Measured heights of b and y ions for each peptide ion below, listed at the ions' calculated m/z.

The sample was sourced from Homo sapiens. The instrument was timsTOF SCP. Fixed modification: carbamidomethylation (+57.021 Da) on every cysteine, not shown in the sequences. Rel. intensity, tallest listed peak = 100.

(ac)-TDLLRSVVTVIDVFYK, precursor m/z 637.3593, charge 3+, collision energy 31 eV
310.176 40 y2
414.235 100 b7^2
463.769 58 b8^2
671.340 33 y5
784.424 26 y6
827.462 20 b7
883.492 11 y7
926.531 37 b8
984.540 41 y8

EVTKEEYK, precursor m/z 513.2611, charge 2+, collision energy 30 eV
229.118 72 b2
310.176 94 y2
330.166 75 b3
439.219 40 y3
568.261 67 y4
587.304 74 b5
696.356 73 y5
716.346 73 b6
797.404 100 y6
879.409 50 b7

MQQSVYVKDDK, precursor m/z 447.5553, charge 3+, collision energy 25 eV
262.140 73 y2
377.167 85 y3
384.200 58 y6^2
475.197 71 b4
477.251 76 y8^2
505.262 86 y4
541.280 100 y9^2
574.265 94 b5
604.330 76 y5
605.309 75 y10^2
737.329 34 b6
767.393 58 y6
866.462 59 y7
953.494 84 y8

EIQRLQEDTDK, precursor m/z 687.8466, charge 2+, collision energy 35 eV
262.140 64 y2
363.187 100 y3
371.193 61 b3
478.214 68 y4
527.294 45 b4
607.257 53 y5
640.378 83 b5
768.436 38 b6
848.400 81 y7
897.479 57 b7
1004.501 40 y8
1012.506 52 b8
1113.553 79 b9
1132.559 38 y9
1228.580 46 b10

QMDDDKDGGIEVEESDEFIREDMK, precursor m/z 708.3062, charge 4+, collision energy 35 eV
278.153 69 y2
393.180 58 y3
534.263 76 y8^2
591.777 58 y9^2
602.743 33 b11^2
699.814 100 y11^2
764.335 80 y12^2
791.408 69 y6
813.869 59 y13^2
848.309 50 b7
938.476 39 y7
962.352 47 b9
1067.519 34 y8
1113.515 80 y19^2
1182.546 48 y9

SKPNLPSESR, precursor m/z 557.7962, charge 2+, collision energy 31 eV
216.134 100 b2
391.194 66 y3
478.226 26 y4
575.278 89 y5
688.362 44 y6
802.405 69 y7
853.441 39 b8
899.458 79 y8

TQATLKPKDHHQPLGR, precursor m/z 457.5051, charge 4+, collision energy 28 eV
354.201 71 y6^2
422.730 84 y7^2
442.277 92 y4
480.244 73 y8^2
544.291 55 y9^2
570.336 100 y5
592.818 46 y10^2
629.339 27 b11^2
707.395 35 y6
844.454 18 y7
959.481 76 y8